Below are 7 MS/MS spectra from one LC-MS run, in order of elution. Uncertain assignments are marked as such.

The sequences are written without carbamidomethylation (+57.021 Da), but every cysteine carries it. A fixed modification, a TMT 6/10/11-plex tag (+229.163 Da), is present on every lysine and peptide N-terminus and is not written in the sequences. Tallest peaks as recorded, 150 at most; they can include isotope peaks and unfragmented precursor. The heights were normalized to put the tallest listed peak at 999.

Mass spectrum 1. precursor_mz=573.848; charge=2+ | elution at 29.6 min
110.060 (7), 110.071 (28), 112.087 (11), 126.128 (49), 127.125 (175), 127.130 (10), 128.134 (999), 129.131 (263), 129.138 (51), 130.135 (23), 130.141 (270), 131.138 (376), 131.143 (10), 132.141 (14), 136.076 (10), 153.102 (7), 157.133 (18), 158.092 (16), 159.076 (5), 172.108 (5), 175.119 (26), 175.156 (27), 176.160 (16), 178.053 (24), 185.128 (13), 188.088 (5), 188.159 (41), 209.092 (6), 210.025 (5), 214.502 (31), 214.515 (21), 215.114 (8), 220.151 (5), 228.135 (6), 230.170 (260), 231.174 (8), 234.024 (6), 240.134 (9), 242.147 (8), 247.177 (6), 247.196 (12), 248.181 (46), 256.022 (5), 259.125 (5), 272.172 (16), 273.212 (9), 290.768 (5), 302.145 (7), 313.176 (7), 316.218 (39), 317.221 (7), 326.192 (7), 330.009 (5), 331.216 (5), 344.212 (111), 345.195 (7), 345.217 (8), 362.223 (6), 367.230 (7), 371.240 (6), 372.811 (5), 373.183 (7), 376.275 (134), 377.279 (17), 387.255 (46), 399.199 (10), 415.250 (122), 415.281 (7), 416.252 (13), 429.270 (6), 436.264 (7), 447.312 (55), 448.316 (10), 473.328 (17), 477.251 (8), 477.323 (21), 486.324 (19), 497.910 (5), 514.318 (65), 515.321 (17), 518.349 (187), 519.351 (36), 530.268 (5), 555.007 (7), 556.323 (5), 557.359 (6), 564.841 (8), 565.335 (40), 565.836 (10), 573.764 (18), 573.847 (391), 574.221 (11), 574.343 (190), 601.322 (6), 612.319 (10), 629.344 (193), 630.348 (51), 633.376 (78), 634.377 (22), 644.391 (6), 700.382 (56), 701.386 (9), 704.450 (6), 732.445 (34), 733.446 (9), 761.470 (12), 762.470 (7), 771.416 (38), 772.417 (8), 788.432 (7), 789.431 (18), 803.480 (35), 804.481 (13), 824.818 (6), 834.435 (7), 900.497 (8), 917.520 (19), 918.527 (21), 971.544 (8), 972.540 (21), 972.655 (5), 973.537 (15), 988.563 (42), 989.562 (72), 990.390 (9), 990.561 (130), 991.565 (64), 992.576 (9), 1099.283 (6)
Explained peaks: 376.275 -> y1 +K, 447.312 -> y2 +A, 518.349 -> y3 +A, 633.376 -> y4 +D, 732.445 -> y5 +V, 803.480 -> y6 +A, 344.212 -> b1 +N, 415.250 -> b2 +A, 514.318 -> b3 +V, 629.344 -> b4 +D, 700.382 -> b5 +A, 771.416 -> b6 +A, 612.319 -> b4-NH3, 316.218 -> a1, 387.255 -> a2, 486.324 -> a3, 564.841 -> prec-H2O++, 565.335 -> prec-NH3++, 573.847 -> prec++, 230.170 -> whole tag, 126.128 -> reporter ion, 127.125 -> reporter ion, 127.130 -> reporter ion, 128.134 -> reporter ion, 129.131 -> reporter ion, 129.138 -> reporter ion, 130.135 -> reporter ion, 130.141 -> reporter ion, 131.138 -> reporter ion, 131.143 -> reporter ion, 132.141 -> reporter ion iso1, 231.174 -> whole tag iso1, 317.221 -> a1 iso1, 345.217 -> b1 iso1, 377.279 -> y1 iso1, 416.252 -> b2 iso1, 448.316 -> y2 iso1, 515.321 -> b3 iso1, 519.351 -> y3 iso1, 565.836 -> prec-NH3++ iso1, 574.343 -> prec++ iso1, 630.348 -> b4 iso1, 634.377 -> y4 iso1, 701.386 -> b5 iso1, 733.446 -> y5 iso1, 772.417 -> b6 iso1, 804.481 -> y6 iso1
ID: NAVDAAK, confident, 99%
Molecular formula: C44[13C]8H89N11[15N]2O15; Intensity explained: 80%; Residues the ladder does not order: none

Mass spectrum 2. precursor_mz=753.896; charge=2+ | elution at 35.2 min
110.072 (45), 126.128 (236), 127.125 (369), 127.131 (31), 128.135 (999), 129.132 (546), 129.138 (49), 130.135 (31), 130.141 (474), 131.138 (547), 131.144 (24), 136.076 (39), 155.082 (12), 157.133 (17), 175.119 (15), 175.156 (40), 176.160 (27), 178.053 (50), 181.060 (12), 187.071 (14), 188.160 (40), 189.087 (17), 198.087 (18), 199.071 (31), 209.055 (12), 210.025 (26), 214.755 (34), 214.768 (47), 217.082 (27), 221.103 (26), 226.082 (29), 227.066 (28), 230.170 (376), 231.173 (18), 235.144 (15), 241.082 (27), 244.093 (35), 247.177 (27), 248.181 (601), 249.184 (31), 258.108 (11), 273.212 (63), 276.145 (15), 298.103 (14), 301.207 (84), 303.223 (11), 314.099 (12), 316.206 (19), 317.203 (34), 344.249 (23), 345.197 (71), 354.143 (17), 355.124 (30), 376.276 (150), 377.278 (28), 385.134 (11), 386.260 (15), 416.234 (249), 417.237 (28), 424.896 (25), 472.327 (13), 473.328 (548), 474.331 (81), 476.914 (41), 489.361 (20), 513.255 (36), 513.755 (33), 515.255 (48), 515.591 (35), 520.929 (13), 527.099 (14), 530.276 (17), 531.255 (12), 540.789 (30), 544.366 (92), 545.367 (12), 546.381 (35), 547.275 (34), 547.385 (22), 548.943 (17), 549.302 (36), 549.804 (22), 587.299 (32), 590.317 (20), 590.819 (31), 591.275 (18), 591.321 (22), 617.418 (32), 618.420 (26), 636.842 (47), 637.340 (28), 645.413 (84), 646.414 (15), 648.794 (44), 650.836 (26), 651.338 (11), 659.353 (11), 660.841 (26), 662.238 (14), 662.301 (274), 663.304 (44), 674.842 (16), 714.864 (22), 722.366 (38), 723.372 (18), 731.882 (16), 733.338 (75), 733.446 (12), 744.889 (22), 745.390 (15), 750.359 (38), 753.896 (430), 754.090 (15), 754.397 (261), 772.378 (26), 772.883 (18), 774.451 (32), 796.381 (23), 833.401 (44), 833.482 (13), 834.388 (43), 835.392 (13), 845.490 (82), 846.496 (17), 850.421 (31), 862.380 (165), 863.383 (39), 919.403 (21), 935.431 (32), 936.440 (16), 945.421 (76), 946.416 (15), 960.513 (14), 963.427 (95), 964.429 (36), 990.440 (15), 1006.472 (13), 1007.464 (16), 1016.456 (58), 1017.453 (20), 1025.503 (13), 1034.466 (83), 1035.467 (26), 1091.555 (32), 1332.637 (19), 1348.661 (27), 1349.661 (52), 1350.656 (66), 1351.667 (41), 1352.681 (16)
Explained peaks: 376.276 -> y1 +K, 473.328 -> y2 +P, 544.366 -> y3 +A, 645.413 -> y4 +T, 774.451 -> y5 +E, 845.490 -> y6 +A, 960.513 -> y7 +D, 1091.555 -> y8 +M, 301.207 -> b1 +A, 416.234 -> b2 +D, 547.275 -> b3 +M, 662.301 -> b4 +D, 733.338 -> b5 +A, 862.380 -> b6 +E, 963.427 -> b7 +T, 1034.466 -> b8 +A, 945.421 -> b7-H2O, 1016.456 -> b8-H2O, 273.212 -> a1, 834.388 -> a6, 935.431 -> a7, 1006.472 -> a8, 744.889 -> prec-H2O++, 753.896 -> prec++, 187.071 -> internal DA, 230.170 -> whole tag, 126.128 -> reporter ion, 127.125 -> reporter ion, 127.131 -> reporter ion, 128.135 -> reporter ion, 129.132 -> reporter ion, 129.138 -> reporter ion, 130.135 -> reporter ion, 130.141 -> reporter ion, 131.138 -> reporter ion, 131.144 -> reporter ion, 231.173 -> whole tag iso1, 377.278 -> y1 iso1, 417.237 -> b2 iso1, 474.331 -> y2 iso1, 545.367 -> y3 iso1, 646.414 -> y4 iso1, 663.304 -> b4 iso1, 745.390 -> prec-H2O++ iso1, 754.397 -> prec++ iso1, 835.392 -> a6 iso1, 846.496 -> y6 iso1, 863.383 -> b6 iso1, 936.440 -> a7 iso1, 946.416 -> b7-H2O iso1, 964.429 -> b7 iso1, 1017.453 -> b8-H2O iso1, 1035.467 -> b8 iso1
ID: ADMDAETAPK, confident, 99%
Molecular formula: C58[13C]8H109N13[15N]2O22S; Intensity explained: 70%; Residues the ladder does not order: none

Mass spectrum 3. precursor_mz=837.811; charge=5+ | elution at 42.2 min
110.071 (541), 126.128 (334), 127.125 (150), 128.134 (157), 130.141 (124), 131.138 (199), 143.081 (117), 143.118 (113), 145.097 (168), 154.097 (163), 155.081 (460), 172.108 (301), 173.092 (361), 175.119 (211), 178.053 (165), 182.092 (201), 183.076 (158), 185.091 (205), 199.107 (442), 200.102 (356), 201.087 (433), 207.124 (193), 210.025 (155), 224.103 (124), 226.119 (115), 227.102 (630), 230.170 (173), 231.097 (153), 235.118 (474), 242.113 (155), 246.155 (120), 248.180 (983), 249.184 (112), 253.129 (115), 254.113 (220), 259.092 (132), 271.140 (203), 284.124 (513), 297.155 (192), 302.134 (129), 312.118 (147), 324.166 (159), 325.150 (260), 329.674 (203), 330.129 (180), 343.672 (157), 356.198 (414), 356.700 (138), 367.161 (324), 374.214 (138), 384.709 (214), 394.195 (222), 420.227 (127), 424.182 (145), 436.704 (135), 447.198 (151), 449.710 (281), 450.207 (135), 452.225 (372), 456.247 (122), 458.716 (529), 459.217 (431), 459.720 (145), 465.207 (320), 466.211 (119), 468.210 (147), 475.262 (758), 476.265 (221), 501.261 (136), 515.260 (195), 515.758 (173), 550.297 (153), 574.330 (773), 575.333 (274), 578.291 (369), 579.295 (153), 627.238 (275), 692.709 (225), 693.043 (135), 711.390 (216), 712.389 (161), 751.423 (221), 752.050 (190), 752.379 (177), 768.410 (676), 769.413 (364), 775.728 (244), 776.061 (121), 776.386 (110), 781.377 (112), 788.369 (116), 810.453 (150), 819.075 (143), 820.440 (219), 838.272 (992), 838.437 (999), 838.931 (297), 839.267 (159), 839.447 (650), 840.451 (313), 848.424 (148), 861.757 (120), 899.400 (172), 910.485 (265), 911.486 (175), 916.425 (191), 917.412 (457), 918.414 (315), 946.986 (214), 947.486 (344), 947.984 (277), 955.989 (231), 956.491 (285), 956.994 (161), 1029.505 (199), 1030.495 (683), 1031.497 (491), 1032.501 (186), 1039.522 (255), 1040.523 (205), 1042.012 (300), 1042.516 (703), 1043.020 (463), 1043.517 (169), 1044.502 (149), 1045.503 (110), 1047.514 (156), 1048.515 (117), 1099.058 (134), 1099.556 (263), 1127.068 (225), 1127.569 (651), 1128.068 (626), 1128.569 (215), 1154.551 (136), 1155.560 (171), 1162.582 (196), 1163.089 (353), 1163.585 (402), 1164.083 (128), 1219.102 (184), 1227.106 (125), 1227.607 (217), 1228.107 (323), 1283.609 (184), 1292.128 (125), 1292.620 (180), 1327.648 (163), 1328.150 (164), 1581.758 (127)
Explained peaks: 175.119 -> y1 +R, 246.155 -> y2 +A, 374.214 -> y3 +Q, 475.262 -> y4 +T, 574.330 -> y5 +V, 711.390 -> y6 +H, 356.198 -> y6++, 768.410 -> y7 +G, 384.709 -> y7++, 420.227 -> y8++ +A, 910.485 -> y9 +A, 1039.522 -> y10 +E, 1154.551 -> y11 +D, 110.071 -> Imm-H, 230.170 -> whole tag, 126.128 -> reporter ion, 127.125 -> reporter ion, 128.134 -> reporter ion, 130.141 -> reporter ion, 131.138 -> reporter ion, 356.700 -> y6++ iso1, 476.265 -> y4 iso1, 575.333 -> y5 iso1, 712.389 -> y6 iso1, 769.413 -> y7 iso1, 911.486 -> y9 iso1, 1040.523 -> y10 iso1, 1155.560 -> y11 iso1
ID: QAAAQPHTEIPEGTTAEEAGIGDTPSLEDEAAGHVTQAR, fairly confident, 90%
Molecular formula: C172[13C]4H279N50[15N]O67; Intensity explained: 20%; Protein: Isoform Tau-C of Microtubule-associated protein tau (MAPT, P10636-5); Residues the ladder does not order: Q1-E28

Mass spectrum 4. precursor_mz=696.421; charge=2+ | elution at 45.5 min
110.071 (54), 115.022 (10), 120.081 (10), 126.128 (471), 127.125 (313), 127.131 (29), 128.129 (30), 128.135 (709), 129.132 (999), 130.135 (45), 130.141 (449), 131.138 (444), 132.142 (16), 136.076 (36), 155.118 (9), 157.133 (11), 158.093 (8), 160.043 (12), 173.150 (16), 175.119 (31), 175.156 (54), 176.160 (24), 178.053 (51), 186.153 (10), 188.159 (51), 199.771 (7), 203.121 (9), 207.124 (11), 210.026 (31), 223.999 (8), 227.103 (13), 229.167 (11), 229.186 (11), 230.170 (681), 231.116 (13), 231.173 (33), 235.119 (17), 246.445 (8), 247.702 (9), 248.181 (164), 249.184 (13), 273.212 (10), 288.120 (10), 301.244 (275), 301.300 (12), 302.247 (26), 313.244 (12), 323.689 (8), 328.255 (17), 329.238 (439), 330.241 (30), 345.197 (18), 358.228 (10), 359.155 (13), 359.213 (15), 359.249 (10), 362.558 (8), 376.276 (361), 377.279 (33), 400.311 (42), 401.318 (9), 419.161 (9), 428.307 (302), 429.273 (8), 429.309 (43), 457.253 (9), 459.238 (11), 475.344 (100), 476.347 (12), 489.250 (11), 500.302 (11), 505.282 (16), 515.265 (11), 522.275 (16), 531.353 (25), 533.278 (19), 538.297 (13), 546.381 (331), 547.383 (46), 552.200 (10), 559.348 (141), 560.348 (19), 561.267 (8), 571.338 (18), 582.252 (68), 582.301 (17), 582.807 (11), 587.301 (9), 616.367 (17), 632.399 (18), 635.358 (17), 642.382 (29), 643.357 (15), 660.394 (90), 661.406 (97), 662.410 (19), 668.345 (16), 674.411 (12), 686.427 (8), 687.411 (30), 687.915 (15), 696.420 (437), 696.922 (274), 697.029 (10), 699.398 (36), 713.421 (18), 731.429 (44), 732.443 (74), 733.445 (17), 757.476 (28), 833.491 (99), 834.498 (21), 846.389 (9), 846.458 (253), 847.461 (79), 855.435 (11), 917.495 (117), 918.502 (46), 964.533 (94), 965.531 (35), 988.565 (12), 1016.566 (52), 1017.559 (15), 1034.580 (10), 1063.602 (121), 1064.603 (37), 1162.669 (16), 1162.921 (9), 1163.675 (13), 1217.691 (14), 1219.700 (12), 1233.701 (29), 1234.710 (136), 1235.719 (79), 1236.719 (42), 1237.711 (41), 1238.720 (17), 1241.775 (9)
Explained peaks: 376.276 -> y1 +K, 475.344 -> y2 +V, 546.381 -> y3 +A, 661.406 -> y4 +D, 732.443 -> y5 +A, 833.491 -> y6 +T, 964.533 -> y7 +M, 1063.602 -> y8 +V, 329.238 -> b1 +V, 428.307 -> b2 +V, 559.348 -> b3 +M, 660.394 -> b4 +T, 731.429 -> b5 +A, 846.458 -> b6 +D, 917.495 -> b7 +A, 1016.566 -> b8 +V, 359.249 -> y1-NH3, 642.382 -> b4-H2O, 713.421 -> b5-H2O, 301.244 -> a1, 400.311 -> a2, 531.353 -> a3, 632.399 -> a4, 988.565 -> a8, 687.411 -> prec-H2O++, 696.420 -> prec++, 203.121 -> internal VM-CO, 231.116 -> internal VM, 288.120 -> internal TAD, 359.155 -> internal TADA, 419.161 -> internal MTAD, 230.170 -> whole tag, 126.128 -> reporter ion, 127.125 -> reporter ion, 127.131 -> reporter ion, 128.129 -> reporter ion, 128.135 -> reporter ion, 129.132 -> reporter ion, 130.135 -> reporter ion, 130.141 -> reporter ion, 131.138 -> reporter ion, 132.142 -> reporter ion iso1, 231.173 -> whole tag iso1, 302.247 -> a1 iso1, 330.241 -> b1 iso1, 377.279 -> y1 iso1, 401.318 -> a2 iso1, 429.309 -> b2 iso1, 476.347 -> y2 iso1, 547.383 -> y3 iso1, 560.348 -> b3 iso1, 662.410 -> y4 iso1, 687.915 -> prec-H2O++ iso1, 696.922 -> prec++ iso1, 733.445 -> y5 iso1, 834.498 -> y6 iso1, 847.461 -> b6 iso1, 918.502 -> b7 iso1, 965.531 -> y7 iso1, 1064.603 -> y8 iso1
ID: VVMTADAVK, confident, 99%
Molecular formula: C56[13C]8H112N12[15N]2O17S; Intensity explained: 84%; Residues the ladder does not order: none

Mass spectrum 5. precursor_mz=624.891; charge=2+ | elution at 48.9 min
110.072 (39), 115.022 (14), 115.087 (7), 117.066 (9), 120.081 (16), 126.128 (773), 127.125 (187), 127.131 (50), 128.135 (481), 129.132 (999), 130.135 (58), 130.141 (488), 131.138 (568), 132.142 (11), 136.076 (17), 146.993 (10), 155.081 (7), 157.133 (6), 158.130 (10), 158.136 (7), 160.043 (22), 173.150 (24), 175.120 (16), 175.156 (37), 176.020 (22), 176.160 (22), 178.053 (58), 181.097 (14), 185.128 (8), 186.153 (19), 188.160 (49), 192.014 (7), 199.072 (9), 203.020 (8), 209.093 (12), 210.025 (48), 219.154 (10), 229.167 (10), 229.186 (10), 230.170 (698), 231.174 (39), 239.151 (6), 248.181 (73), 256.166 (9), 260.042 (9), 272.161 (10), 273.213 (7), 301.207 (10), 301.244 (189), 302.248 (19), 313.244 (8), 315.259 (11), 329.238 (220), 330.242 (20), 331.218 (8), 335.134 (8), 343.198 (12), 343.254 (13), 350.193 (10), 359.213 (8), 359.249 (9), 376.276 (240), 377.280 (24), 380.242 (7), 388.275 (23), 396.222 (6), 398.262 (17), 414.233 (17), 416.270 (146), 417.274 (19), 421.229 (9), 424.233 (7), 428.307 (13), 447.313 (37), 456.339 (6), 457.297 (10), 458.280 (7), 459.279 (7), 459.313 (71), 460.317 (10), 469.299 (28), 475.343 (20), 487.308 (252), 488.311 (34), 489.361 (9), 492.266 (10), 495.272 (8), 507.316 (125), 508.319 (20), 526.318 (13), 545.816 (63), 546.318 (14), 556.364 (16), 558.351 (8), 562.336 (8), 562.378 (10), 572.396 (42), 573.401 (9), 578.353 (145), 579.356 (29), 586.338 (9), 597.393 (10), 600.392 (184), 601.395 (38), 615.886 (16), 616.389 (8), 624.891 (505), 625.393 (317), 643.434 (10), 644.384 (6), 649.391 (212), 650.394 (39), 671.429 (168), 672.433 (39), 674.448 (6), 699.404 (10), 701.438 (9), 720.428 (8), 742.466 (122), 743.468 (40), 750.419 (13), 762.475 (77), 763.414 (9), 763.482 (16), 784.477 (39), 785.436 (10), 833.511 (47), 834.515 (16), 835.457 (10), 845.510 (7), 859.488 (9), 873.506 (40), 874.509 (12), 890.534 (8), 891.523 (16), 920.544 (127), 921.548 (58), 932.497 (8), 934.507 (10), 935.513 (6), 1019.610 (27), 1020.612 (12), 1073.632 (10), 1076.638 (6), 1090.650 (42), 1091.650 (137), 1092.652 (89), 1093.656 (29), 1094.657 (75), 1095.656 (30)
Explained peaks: 376.276 -> y1 +K, 507.316 -> y2 +M, 578.353 -> y3 +A, 649.391 -> y4 +A, 762.475 -> y5 +I, 833.511 -> y6 +A, 920.544 -> y7 +S, 329.238 -> b1 +V, 416.270 -> b2 +S, 487.308 -> b3 +A, 600.392 -> b4 +I, 671.429 -> b5 +A, 742.466 -> b6 +A, 873.506 -> b7 +M, 359.249 -> y1-NH3, 398.262 -> b2-H2O, 469.299 -> b3-H2O, 301.244 -> a1, 388.275 -> a2, 459.313 -> a3, 572.396 -> a4, 643.434 -> a5, 845.510 -> a7, 615.886 -> prec-H2O++, 624.891 -> prec++, 157.133 -> internal AI-CO, 185.128 -> internal AI, 256.166 -> internal AIA, 272.161 -> internal SAI, 343.198 -> internal SAIA, 230.170 -> whole tag, 126.128 -> reporter ion, 127.125 -> reporter ion, 127.131 -> reporter ion, 128.135 -> reporter ion, 129.132 -> reporter ion, 130.135 -> reporter ion, 130.141 -> reporter ion, 131.138 -> reporter ion, 132.142 -> reporter ion iso1, 231.174 -> whole tag iso1, 302.248 -> a1 iso1, 330.242 -> b1 iso1, 377.280 -> y1 iso1, 417.274 -> b2 iso1, 460.317 -> a3 iso1, 488.311 -> b3 iso1, 508.319 -> y2 iso1, 573.401 -> a4 iso1, 579.356 -> y3 iso1, 601.395 -> b4 iso1, 616.389 -> prec-H2O++ iso1, 625.393 -> prec++ iso1, 650.394 -> y4 iso1, 672.433 -> b5 iso1, 743.468 -> b6 iso1, 763.482 -> y5 iso1, 834.515 -> y6 iso1, 874.509 -> b7 iso1, 921.548 -> y7 iso1
ID: VSAIAAMK, confident, 99%
Molecular formula: C50[13C]8H103N11[15N]2O14S; Intensity explained: 83%; Residues the ladder does not order: none

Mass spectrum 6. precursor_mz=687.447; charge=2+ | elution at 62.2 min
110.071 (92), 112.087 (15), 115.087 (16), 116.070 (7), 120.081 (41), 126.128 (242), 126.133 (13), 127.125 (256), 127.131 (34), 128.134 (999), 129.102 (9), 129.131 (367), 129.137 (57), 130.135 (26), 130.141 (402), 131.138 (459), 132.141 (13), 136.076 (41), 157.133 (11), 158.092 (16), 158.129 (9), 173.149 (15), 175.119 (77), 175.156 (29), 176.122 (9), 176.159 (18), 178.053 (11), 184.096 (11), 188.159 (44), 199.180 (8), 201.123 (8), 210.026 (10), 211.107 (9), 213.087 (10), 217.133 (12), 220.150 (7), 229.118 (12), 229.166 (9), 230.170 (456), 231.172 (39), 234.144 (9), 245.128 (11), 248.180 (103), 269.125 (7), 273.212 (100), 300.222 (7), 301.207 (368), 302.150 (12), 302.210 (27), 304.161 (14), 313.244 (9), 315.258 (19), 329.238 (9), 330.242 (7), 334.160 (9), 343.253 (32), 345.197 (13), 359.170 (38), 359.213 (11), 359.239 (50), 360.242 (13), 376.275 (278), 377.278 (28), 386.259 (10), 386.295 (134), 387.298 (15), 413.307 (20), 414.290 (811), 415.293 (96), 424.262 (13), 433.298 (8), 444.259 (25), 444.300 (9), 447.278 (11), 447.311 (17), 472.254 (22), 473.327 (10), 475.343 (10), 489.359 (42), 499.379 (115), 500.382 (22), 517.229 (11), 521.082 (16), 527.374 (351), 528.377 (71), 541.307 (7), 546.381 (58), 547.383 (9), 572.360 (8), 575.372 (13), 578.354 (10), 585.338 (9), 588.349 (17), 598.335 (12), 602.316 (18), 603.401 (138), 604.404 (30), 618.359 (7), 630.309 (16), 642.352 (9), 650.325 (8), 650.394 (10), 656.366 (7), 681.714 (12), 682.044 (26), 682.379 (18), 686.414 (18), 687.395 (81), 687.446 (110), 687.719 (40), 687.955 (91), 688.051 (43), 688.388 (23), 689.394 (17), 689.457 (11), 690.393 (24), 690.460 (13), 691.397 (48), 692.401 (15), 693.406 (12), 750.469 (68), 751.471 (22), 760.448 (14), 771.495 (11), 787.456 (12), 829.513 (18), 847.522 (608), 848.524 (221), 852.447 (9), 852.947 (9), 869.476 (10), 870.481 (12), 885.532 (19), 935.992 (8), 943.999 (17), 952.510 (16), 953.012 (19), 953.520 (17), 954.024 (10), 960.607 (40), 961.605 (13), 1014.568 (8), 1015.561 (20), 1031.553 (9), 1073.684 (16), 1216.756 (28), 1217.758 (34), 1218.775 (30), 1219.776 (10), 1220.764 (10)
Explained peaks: 376.275 -> y1 +K, 489.359 -> y2 +I, 546.381 -> y3 +G, 603.401 -> y4 +G, 750.469 -> y5 +F, 847.522 -> y6 +P, 424.262 -> y6++, 960.607 -> y7 +I, 1073.684 -> y8 +L, 301.207 -> b1 +A, 414.290 -> b2 +L, 527.374 -> b3 +I, 771.495 -> b5 +PF, 885.532 -> b7 +GG, 273.212 -> a1, 386.295 -> a2, 499.379 -> a3, 687.446 -> prec++, 217.133 -> internal PF-CO, 245.128 -> internal PF, 302.150 -> internal PFG, 359.170 -> internal PFGG, 472.254 -> internal PFGGI, 120.081 -> Imm-F, 230.170 -> whole tag, 126.128 -> reporter ion, 126.133 -> reporter ion, 127.125 -> reporter ion, 127.131 -> reporter ion, 128.134 -> reporter ion, 129.131 -> reporter ion, 129.137 -> reporter ion, 130.135 -> reporter ion, 130.141 -> reporter ion, 131.138 -> reporter ion, 132.141 -> reporter ion iso1, 231.172 -> whole tag iso1, 302.210 -> b1 iso1, 377.278 -> y1 iso1, 387.298 -> a2 iso1, 415.293 -> b2 iso1, 500.382 -> a3 iso1, 528.377 -> b3 iso1, 547.383 -> y3 iso1, 604.404 -> y4 iso1, 751.471 -> y5 iso1, 848.524 -> y6 iso1, 961.605 -> y7 iso1
ID: ALIPFGGIK, tentative, 50% or AIIPFGGIK, tentative, 50%
Mass alone cannot separate the I and L versions.

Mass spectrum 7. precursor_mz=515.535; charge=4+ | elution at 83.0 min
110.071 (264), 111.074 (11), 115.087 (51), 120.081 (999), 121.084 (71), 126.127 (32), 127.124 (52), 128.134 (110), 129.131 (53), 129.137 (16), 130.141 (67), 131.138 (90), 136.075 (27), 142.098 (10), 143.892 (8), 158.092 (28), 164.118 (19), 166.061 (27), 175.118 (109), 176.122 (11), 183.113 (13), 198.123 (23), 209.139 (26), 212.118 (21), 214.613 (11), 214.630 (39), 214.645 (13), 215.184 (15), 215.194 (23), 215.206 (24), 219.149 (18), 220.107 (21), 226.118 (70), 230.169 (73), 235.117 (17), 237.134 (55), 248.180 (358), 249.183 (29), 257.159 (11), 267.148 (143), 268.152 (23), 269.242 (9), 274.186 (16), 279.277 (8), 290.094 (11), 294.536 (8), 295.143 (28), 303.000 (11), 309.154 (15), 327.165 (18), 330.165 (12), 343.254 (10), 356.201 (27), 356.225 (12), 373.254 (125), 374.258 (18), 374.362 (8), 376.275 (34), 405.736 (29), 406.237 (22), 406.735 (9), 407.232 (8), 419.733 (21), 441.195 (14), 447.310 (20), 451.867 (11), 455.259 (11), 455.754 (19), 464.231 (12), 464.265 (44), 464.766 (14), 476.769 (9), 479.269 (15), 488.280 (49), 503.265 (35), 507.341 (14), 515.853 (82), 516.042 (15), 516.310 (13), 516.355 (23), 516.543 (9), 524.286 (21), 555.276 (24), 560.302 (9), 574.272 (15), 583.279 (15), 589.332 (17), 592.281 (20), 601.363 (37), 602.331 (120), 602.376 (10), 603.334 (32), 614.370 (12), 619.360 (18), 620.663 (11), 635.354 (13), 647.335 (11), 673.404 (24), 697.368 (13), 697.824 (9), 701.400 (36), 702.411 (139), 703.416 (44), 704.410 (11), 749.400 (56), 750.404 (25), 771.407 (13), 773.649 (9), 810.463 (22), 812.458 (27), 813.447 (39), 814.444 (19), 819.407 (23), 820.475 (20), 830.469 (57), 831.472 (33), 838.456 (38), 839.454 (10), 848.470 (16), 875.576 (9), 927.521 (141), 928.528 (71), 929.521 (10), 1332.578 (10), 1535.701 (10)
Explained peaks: 175.118 -> y1 +R, 274.186 -> y2 +V, 373.254 -> y3 +V, 488.280 -> y4 +D, 601.363 -> y5 +L, 702.411 -> y6 +T, 830.469 -> y7 +Q, 927.521 -> y8 +P, 464.265 -> y8++, 158.092 -> y1-NH3, 257.159 -> y2-NH3, 356.225 -> y3-NH3, 812.458 -> y7-H2O, 813.447 -> y7-NH3, 455.259 -> y8-H2O++, 455.754 -> y8-NH3++, 198.123 -> internal PQ-CO, 209.139 -> internal VH-CO, 226.118 -> internal PQ, 235.117 -> internal HP, 237.134 -> internal VH, 309.154 -> internal PQT-H2O, 327.165 -> internal PQT, 330.165 -> internal TLD, 555.276 -> internal PQTLD, 110.071 -> Imm-H, 120.081 -> Imm-F, 230.169 -> whole tag, 126.127 -> reporter ion, 127.124 -> reporter ion, 128.134 -> reporter ion, 129.131 -> reporter ion, 129.137 -> reporter ion, 130.141 -> reporter ion, 131.138 -> reporter ion, 111.074 -> Imm-H iso1, 121.084 -> Imm-F iso1, 176.122 -> y1 iso1, 374.258 -> y3 iso1, 464.766 -> y8++ iso1, 703.416 -> y6 iso1, 814.444 -> y7-NH3 iso1, 831.472 -> y7 iso1, 928.528 -> y8 iso1
ID: FFVASDVHPQTLDVVR, confident, 99%
Molecular formula: C92[13C]4H148N23[15N]O26; Intensity explained: 60%; Residues the ladder does not order: F1-H8

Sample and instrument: Cleavage enzyme: trypsin.